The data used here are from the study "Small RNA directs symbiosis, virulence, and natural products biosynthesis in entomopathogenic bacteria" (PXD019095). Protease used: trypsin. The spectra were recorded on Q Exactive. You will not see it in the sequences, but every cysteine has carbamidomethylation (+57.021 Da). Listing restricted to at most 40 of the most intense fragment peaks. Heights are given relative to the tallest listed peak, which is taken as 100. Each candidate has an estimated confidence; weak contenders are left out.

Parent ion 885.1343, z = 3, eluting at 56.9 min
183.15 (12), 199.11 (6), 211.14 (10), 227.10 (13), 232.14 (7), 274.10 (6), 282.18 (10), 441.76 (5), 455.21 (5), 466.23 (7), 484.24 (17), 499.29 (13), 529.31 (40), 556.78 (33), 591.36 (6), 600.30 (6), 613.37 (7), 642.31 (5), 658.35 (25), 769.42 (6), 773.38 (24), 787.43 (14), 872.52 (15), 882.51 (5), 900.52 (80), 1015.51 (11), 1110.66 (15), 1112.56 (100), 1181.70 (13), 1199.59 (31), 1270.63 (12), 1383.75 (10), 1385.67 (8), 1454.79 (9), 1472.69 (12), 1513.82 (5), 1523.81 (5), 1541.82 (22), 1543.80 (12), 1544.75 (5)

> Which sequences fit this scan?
{"TRLEISSLPLASDASPELDEPSLGR": 0.90}

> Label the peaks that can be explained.
  183.15 int. LP-28
  199.11 int. PE-28
  211.14 int. LP
  227.10 int. PE
  232.14 y2
  274.10 int. ASD
  282.18 int. PLA
  441.76 b8-18^2
  455.21 int. PELD
  484.24 int. PLASD
  499.29 b9^2
  529.31 y5
  556.78 y10^2
  600.30 y11^2
  613.37 b5
  658.35 y6
  769.42 b7-18
  773.38 y7
  787.43 b7
  872.52 a8
  882.51 b8-18
  900.52 b8
  1015.51 y9
  1110.66 b10
  1112.56 y10
  1181.70 b11
  1199.59 y11
  1270.63 y12
  1383.75 b13
  1385.67 y13
  1454.79 b14
  1472.69 y14
  1513.82 a15
  1523.81 b15-18
  1541.82 b15

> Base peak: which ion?
m/z 1112.56 = y10; the last 10 residues (PELDEPSLGR), charge 1+.

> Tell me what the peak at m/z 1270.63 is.
mz=1270.63; ion=y12; description=the last 12 residues (ASPELDEPSLGR), charge 1+

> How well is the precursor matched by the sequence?
The deviation from the calculated m/z of 885.1275 is +7.7 ppm.